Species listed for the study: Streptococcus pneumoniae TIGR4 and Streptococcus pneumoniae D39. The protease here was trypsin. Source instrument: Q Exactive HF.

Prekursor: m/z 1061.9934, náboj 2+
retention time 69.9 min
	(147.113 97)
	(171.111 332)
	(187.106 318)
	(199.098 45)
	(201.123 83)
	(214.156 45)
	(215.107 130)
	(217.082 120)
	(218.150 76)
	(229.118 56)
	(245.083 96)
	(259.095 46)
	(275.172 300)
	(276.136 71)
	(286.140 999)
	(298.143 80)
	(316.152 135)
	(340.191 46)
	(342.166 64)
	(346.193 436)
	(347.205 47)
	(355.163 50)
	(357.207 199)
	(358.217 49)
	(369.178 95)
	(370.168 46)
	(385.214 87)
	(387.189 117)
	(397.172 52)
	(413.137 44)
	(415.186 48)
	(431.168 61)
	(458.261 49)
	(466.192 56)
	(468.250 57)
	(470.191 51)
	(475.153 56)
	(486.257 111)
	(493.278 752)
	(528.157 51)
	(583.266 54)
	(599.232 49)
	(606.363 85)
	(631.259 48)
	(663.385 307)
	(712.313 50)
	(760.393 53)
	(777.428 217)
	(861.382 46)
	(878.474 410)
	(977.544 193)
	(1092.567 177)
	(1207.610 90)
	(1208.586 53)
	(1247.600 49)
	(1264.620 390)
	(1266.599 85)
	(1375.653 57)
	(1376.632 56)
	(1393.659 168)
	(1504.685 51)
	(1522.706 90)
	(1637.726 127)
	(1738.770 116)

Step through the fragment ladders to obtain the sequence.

The precursor has m/z 1061.9934 and charge 2+, which gives a neutral mass of 2121.972 Da.

Here is the y series, read from the C-terminus and starting from water plus a proton (19.018):
y1 147.113: +128.095 = K
y2 218.150: +71.037 = A
y3 275.172: +57.022 = G
y5 493.278: +218.106 = a gap, perhaps A + F
y6 606.363: +113.085 = L/I
y7 663.385: +57.022 = G
y8 777.428: +114.043 = N
y9 878.474: +101.046 = T
y10 977.544: +99.070 = V
y11 1092.567: +115.023 = D
y13 1264.620: +172.053 = a gap, perhaps D + G
y14 1393.659: +129.039 = E
y15 1522.706: +129.047 = E
y16 1637.726: +115.020 = D
y17 1738.770: +101.044 = T
Delta mass, final y ion to intact peptide (MH+): 384.21 = a gap, not read here

b series | from N-terminus | start H+ (1.007):
b2 171.111: +170.104 = a gap, perhaps A + V, or G + L/I
b3 286.140: +115.029 = D
b5 486.257: +200.117 = a gap, perhaps L/I + S, or T + V

The complement of y 1738.770 lies 99.08 from b 286.140: V

The steps fix <170.104>DVTDEE<172.053>DVTNGL<218.106>GAK, where a mass stands for residues that they leave open. L = Leu or Ile.

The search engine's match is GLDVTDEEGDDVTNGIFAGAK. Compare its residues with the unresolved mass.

170.104 Da is GL, whose residues add up to 170.106.
172.053 Da is GD, whose residues add up to 172.048.
218.106 Da is FA, whose residues add up to 218.106.
Total: 2121.970 Da calculated, 2121.972 Da from the precursor.

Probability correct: 99%
Fragment annotation: [(147.113, "y(1)"), (171.111, "b(2)"), (201.123, "y(2)-NH3"), (217.082, "internal-TD"), (218.150, "y(2)"), (229.118, "internal-LD"), (259.095, "internal-EE"), (275.172, "y(3)"), (276.136, "internal-FAG"), (286.140, "b(3)"), (316.152, "internal-DVT"), (458.261, "a(5)"), (468.250, "b(5)-H2O"), (486.257, "b(5)"), (493.278, "y(5)"), (606.363, "y(6)"), (663.385, "y(7)"), (712.313, "b(7)-H2O"), (760.393, "y(8)-NH3"), (777.428, "y(8)"), (861.382, "y(17)-NH3++"), (878.474, "y(9)"), (977.544, "y(10)"), (1092.567, "y(11)"), (1247.600, "y(13)-NH3"), (1264.620, "y(13)"), (1375.653, "y(14)-H2O"), (1376.632, "y(14)-NH3"), (1393.659, "y(14)"), (1504.685, "y(15)-H2O"), (1522.706, "y(15)"), (1637.726, "y(16)"), (1738.770, "y(17)")]